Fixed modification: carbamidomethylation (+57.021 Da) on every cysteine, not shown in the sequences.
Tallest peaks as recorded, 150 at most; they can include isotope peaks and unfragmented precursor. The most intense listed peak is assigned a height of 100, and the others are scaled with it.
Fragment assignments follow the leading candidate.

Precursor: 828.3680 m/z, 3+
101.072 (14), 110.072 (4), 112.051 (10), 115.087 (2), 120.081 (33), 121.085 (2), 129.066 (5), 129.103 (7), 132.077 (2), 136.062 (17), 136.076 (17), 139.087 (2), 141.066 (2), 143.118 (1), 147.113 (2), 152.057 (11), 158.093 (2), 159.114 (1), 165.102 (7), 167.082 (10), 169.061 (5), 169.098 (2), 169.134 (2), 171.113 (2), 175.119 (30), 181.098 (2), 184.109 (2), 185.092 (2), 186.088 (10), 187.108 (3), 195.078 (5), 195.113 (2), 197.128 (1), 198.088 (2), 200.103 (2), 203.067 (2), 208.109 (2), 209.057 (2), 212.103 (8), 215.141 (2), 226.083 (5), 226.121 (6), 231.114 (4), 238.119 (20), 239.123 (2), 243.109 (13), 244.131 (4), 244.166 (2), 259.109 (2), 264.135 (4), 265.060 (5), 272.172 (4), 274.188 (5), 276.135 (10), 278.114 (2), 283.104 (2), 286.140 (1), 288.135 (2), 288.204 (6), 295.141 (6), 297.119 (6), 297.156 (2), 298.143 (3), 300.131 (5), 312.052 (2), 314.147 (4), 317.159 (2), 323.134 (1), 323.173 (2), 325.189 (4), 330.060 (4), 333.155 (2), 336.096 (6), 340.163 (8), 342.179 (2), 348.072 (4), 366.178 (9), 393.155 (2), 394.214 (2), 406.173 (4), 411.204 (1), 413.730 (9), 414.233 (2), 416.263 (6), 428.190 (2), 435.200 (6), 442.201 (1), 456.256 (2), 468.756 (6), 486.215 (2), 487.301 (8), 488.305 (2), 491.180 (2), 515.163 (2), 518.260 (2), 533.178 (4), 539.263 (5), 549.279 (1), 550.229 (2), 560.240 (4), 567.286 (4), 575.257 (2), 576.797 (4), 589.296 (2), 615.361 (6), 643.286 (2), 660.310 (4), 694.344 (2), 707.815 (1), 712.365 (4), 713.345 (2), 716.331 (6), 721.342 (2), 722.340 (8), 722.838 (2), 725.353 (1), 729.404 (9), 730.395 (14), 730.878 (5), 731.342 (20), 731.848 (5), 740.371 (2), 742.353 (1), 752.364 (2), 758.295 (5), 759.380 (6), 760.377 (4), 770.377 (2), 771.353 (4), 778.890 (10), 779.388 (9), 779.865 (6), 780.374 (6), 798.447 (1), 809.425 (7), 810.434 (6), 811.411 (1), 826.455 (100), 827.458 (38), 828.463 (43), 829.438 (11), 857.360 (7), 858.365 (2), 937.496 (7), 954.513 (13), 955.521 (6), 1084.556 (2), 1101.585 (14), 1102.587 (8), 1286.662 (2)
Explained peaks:
- 175.119: y1 +R
- 288.204: y2 +I
- 416.263: y3 +Q
- 487.301: y4 +A
- 615.361: y5 +Q
- 729.404: y6 +N
- 826.455: y7 +P
- 413.730: y7^2
- 954.513: y8 +Q
- 1101.585: y9 +F
- 1286.662: y11 +GQ
- 265.060: b2 +S[Phospho]P
- 336.096: b3 +A
- 158.093: y1-NH3
- 809.425: y7-NH3
- 937.496: y8-NH3
- 1084.556: y9-NH3
- 167.082: b2-H3PO4
- 238.119: b3-H3PO4
- 366.178: b4-H3PO4
- 533.178: b5-H3PO4
- 758.295: b7-H3PO4
- 857.360: b8-H3PO4
- 169.098: internal PA
- 184.109: internal PN-CO
- 186.088: internal QG
- 200.103: internal AQ
- 212.103: internal PN
- 226.121: internal PQ
- 243.109: internal NQ
- 276.135: internal QF
- 297.156: internal PAQ
- 300.131: internal NQG
- 314.147: internal QGQ
- 325.189: internal PQV
- 333.155: internal GQF
- 340.163: internal QPN
- 342.179: internal QVN
- 428.190: internal NQGQ
- 539.263: internal PNQAQ
- 101.072: immonium Q
- 120.081: immonium F
- 121.085: immonium F+i
- 239.123: b3-H3PO4+i
- 414.233: y7^2+i
- 488.305: y4+i
- 810.434: y7-NH3+i
- 827.458: y7+i
- 858.365: b8-H3PO4+i
- 955.521: y8+i
- 1102.587: y9+i
Peptide call: S[Phospho]PAQS[Phospho]PQVNQGQFQPNQAQIR (confidence 99%)
Modifications: phosphorylation on S1 and phosphorylation on S5; Calculated monoisotopic mass: 2482.0792 Da; Explained intensity: 53%; Backbone bonds with an ion: 12 of 20; Protein: Uncharacterized protein (NCU01910, Q7SH96); Position in protein: 1008-1028; Species: Neurospora crassa; Neutral mass: 2482.082 Da

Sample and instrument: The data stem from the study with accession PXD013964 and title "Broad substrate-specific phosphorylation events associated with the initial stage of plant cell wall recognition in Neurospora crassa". Sample origin: Neurospora crassa. The proteins were cleaved with trypsin. Acquisition instrument: Q Exactive.